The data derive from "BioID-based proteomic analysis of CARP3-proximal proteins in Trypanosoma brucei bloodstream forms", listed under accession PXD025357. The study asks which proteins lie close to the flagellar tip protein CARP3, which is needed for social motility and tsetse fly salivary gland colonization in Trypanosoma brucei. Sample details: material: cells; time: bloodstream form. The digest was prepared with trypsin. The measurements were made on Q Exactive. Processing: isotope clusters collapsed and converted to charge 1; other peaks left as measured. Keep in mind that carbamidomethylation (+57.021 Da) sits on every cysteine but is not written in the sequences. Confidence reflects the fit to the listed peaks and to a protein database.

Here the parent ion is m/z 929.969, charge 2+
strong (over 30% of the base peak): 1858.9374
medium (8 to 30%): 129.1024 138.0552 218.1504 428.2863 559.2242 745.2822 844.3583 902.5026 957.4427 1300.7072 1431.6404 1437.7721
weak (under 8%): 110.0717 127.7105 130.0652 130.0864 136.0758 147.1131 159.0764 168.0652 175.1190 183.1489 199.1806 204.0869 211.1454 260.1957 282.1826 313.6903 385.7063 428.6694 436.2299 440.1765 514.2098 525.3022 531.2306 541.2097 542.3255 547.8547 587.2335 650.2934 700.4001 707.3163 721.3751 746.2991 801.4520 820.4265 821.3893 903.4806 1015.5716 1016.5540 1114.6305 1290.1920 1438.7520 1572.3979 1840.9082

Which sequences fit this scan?
GGGYSHGEVITTGTNPLAK (99%)

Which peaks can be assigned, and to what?
147.1131 is y1; 218.1504 is y2; 428.2863 is y4; 542.3255 is y5; 700.4001 is y7; 801.4520 is y8; 902.5026 is y9; 1015.5716 is y10; 1114.6305 is y11; 1300.7072 is y13; 1437.7721 is y14; 559.2242 is b6; 745.2822 is b8; 844.3583 is b9; 957.4427 is b10; 1431.6404 is b15; 821.3893 is b17^2+; 129.1024 is y1-H2O; 130.0864 is y1-NH3; 525.3022 is y5-NH3; 541.2097 is b6-H2O; 650.2934 is b14-H2O^2+; 707.3163 is b15-H2O^2+; 531.2306 is a6; 1858.9374 is p; 159.0764 is int(TG); 183.1489 is int(PL-CO); 211.1454 is int(PL); 282.1826 is int(PLA); 110.0717 is Imm-H; 136.0758 is Imm-Y

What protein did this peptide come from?
adenylate cyclase (Tb07.2F2.270, Q57VK5), residues 297 to 315; the same sequence is also encoded elsewhere (other genes: 3).

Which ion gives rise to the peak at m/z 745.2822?
At m/z 745.2822: b8, corresponding to the first 8 residues (GGGYSHGE), charge 1+.

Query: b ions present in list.
b6, b8, b9, b10, b15 and b17.

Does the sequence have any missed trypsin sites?
Zero missed sites.